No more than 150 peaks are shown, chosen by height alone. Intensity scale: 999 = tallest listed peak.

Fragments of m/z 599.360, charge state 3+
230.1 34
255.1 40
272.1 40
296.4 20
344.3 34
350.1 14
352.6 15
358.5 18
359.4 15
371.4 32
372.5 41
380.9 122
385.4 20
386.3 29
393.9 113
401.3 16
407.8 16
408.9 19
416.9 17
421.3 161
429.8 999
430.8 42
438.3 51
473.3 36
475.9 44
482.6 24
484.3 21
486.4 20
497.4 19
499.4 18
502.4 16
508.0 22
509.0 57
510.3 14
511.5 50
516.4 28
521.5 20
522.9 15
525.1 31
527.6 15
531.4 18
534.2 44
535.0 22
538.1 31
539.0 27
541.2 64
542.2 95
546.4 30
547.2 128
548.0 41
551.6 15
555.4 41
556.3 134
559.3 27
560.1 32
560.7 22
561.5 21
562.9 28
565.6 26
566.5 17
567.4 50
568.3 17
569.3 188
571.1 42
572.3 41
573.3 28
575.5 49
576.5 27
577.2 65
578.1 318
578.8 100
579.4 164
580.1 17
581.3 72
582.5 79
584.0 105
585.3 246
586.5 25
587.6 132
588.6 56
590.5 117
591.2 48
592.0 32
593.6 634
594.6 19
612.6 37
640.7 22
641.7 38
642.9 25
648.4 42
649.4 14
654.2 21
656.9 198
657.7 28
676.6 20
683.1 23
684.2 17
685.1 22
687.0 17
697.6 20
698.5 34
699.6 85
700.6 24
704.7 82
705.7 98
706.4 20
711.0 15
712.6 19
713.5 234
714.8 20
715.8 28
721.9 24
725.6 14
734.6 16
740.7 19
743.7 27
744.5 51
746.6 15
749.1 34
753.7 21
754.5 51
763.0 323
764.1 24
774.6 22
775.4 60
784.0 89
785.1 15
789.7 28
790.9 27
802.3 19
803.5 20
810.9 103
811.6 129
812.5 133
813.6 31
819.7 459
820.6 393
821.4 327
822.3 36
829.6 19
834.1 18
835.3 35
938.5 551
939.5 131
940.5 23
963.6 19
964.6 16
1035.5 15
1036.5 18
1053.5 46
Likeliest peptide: [TMT6plex]-RK[TMT6plex]DYYQIVPR - 99%
Modified residues: a TMT 6/10/11-plex tag on the N-terminus and a TMT 6/10/11-plex tag on K2 | Theoretical neutral mass: 1795.0510 Da | Matched intensity: 35% | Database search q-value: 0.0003 | Organism: Mus musculus | Precursor neutral mass: 1795.058 Da | Residues the ladder does not order: Y5-Q6
Assigned peaks: 272.1 y2, 386.3 b1, 429.8 b3^2, 484.3 y4, 584.0 b5-H2O^2, 593.6 p-H2O^3, 656.9 b6^2, 704.7 b7-H2O^2, 705.7 y9^2, 713.5 b7^2, 743.7 b2, 763.0 b8^2, 775.4 y6, 811.6 b9^2, 938.5 y7, 939.5 y7 iso1, 1053.5 y8

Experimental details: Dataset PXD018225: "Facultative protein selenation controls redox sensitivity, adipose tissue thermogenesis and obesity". Sample species: Mus musculus. Enzymatic digestion was performed using trypsin. Instrument used: LTQ Orbitrap Velos. Fragmentation used: CID. Fragment tolerance: 0.5 m/z.